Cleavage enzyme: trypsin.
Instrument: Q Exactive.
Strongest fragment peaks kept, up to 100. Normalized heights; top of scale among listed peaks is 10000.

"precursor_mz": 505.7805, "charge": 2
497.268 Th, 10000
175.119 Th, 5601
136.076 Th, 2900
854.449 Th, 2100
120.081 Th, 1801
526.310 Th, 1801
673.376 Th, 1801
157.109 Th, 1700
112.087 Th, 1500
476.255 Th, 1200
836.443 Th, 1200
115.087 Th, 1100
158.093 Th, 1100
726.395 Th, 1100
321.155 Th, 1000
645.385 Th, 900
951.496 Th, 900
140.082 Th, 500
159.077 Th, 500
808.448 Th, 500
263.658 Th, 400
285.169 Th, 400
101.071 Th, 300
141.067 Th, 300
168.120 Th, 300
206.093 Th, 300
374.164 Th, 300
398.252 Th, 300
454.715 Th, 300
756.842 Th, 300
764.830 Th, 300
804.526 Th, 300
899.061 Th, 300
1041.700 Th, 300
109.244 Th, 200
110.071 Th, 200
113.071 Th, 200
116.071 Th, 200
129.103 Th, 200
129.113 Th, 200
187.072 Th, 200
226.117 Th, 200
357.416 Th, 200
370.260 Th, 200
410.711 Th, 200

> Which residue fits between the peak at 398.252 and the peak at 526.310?
The residue matching the gap of 128.058 is glutamine (Q), residue mass 128.059.

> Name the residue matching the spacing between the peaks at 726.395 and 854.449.
The observed gap, 128.054, agrees with the residue mass of glutamine (Q), 128.059.

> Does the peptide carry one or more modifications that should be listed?
Modifications to report: none.

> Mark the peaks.
175.119 y1; 726.395 y5; 854.449 y6; 285.169 b2; 398.252 b3; 526.310 b4; 263.658 b4 2+; 673.376 b5; 836.443 b6; 157.109 y1-H2O; 158.093 y1-NH3; 321.155 y2-NH3; 129.113 a1; 370.260 a3; 645.385 a5; 808.448 a6; 497.268 precursor-NH3 2+; 101.071 Q immonium; 112.087 R-NH3 immonium; 120.081 F immonium; 136.076 Y immonium

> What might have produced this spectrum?
RQLQFYR
Match probability: 0.99

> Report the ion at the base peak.
Ion: precursor-NH3 2+. m/z: 497.268. Corresponds to the whole peptide after loss of ammonia.

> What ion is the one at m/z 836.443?
The peak at m/z 836.443 is assigned to b6, which represents the first 6 residues (RQLQFY), charge 1+.

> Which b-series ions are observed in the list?
b2, b3, b4, b5 and b6.

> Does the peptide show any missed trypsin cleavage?
1; cleavage was missed after R1.